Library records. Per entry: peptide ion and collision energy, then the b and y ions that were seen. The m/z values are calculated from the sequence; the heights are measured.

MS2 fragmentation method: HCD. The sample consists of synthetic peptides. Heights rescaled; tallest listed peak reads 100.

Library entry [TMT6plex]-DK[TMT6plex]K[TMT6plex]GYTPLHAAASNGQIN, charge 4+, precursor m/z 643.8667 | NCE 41
133.061 66 y1
246.145 18 y2
345.197 7 b1
427.271 2 b5+++
460.953 17 b6+++
493.304 4 b7+++
530.360 2 b3++
530.999 100 b8+++
558.871 2 b4++
576.685 96 b9+++
600.364 59 b10+++
624.043 35 b11+++
640.403 9 b5++
647.722 13 b12+++
676.733 4 b13+++
690.926 22 b6++
714.747 3 b14+++
733.755 9 b15+++
739.453 7 b7++
776.441 1 b16+++
795.995 82 b8++
864.524 13 b9++
900.043 4 b10++
935.561 4 b11++
971.080 1 b12++

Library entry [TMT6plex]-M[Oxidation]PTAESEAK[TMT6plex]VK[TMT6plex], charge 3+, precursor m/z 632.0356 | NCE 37
376.276 17 y1
377.206 23 b1
416.805 5 y3++
452.323 25 y4++
475.344 11 y2
516.845 4 y5++
560.361 19 y6++
575.306 1 b3
624.882 5 y7++
646.343 1 b4
660.400 20 y8++
710.381 4 b9++
710.924 7 y9++
759.451 100 y10++
775.386 2 b5
832.602 4 y3
903.639 3 y4
991.460 2 b7
1032.682 2 y5
1119.714 2 y6
1248.756 2 y7

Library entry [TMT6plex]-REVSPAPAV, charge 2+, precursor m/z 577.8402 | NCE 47
118.086 12 y1
189.123 45 y2
286.176 100 y3
351.211 94 b4++
357.213 3 y4
386.271 44 b1
399.737 56 b5++
435.256 61 b6++
483.782 24 b7++
515.314 36 b2
519.301 7 b8++
614.382 21 b3
701.414 51 b4
798.467 45 b5
869.504 71 b6

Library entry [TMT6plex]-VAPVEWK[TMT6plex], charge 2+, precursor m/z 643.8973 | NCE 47
329.239 100 b1
376.276 39 y1
400.276 49 b2
497.328 6 b3
562.355 26 y2
596.397 6 b4
691.398 11 y3
725.440 5 b5
790.466 3 y4
887.519 8 y5
958.556 3 y6

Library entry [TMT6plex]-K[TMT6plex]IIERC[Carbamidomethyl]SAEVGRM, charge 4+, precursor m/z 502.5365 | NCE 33
150.058 21 y1
294.218 39 b1++
350.760 26 b2++
363.181 29 y3
366.918 56 b5+++
407.302 37 b3++
420.262 10 b6+++
449.272 21 b7+++
462.249 81 y4
471.823 69 b4++
472.951 19 b8+++
515.966 100 b9+++
533.250 17 y9++
548.988 28 b10+++
549.874 13 b5++
567.996 56 b11+++
591.292 46 y5
654.313 12 y11++
662.329 31 y6
710.855 20 y12++
749.361 24 y7
773.445 15 b9++
909.392 13 y8

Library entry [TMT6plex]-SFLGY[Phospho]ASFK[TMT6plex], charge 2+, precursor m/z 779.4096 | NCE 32
317.202 88 b1
376.276 93 y1
464.271 100 b2
491.236 1 y6++
523.344 38 y2
547.778 3 y7++
577.355 89 b3
610.376 38 y3
621.312 1 y8++
634.376 30 b4
681.413 39 y4
877.406 20 b5
924.443 13 y5
948.443 17 b6
981.464 58 y6
1035.475 9 b7
1094.548 30 y7
1182.543 7 b8
1241.617 21 y8

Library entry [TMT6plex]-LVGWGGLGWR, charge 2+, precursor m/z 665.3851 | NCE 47
175.119 78 y1
343.254 100 b1
361.198 8 y2
418.220 8 y3
442.323 35 b2
499.344 37 b3
531.304 4 y4
588.325 6 y5
645.347 10 y6
685.423 8 b4
742.445 14 b5
799.466 25 b6
831.426 3 y7
888.448 13 y8
912.550 2 b7
969.572 3 b8
987.516 10 y9

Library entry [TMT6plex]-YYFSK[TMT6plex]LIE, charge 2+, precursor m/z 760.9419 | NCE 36
393.234 49 b1
556.297 40 b2
574.331 70 b5++
630.873 100 b6++
687.415 42 b7++
703.365 28 b3
731.486 15 y4
790.397 14 b4
818.518 38 y5
965.587 35 y6
1128.650 53 y7

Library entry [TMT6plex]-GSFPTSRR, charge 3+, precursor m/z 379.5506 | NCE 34
166.114 1 y2++
175.119 100 y1
209.630 4 y3++
260.154 1 y4++
287.192 14 b1
308.680 19 y5++
331.220 1 y2
374.224 85 b2
382.214 7 y6++
418.252 8 y3
425.730 5 y7++
481.766 7 b7++
519.300 8 y4
521.292 55 b3
616.353 12 y5
618.345 2 b4
719.393 1 b5
763.421 2 y6
806.425 2 b6

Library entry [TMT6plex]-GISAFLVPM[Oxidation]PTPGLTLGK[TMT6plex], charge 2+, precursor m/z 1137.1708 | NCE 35
287.192 6 b1
376.276 8 y1
400.276 11 b2
433.297 15 y2
487.308 12 b3
546.381 10 y3
556.847 1 y9++
558.345 27 b4
647.429 13 y4
678.892 2 y11++
705.413 64 b5
760.513 3 y5
818.497 100 b6
914.587 54 y7
917.566 93 b7
1014.619 2 b8
1015.635 3 y8
1112.688 32 y9
1161.654 2 b9
1259.723 1 y10
1356.776 24 y11
1455.844 3 y12

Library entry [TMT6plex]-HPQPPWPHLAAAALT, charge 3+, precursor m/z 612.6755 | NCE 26
120.066 26 y1
233.150 12 y2
296.674 9 b3++
345.200 2 b4++
367.229 14 b1
486.766 1 b6++
535.293 26 b7++
592.340 17 b3
603.822 6 b8++
622.843 2 y12++
660.364 8 b9++
695.883 10 b10++
731.401 16 b11++
766.920 46 b12++
802.438 100 b13++
858.980 13 b14++
972.525 2 b6
1244.679 1 y12

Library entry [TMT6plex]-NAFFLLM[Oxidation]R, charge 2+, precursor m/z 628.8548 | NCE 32
175.119 67 y1
322.154 2 y2
344.213 34 b1
415.250 28 b2
435.238 4 y3
548.323 4 y4
562.319 57 b3
695.391 6 y5
709.387 68 b4
822.471 100 b5
842.459 8 y6
913.496 11 y7
935.555 65 b6
1082.591 12 b7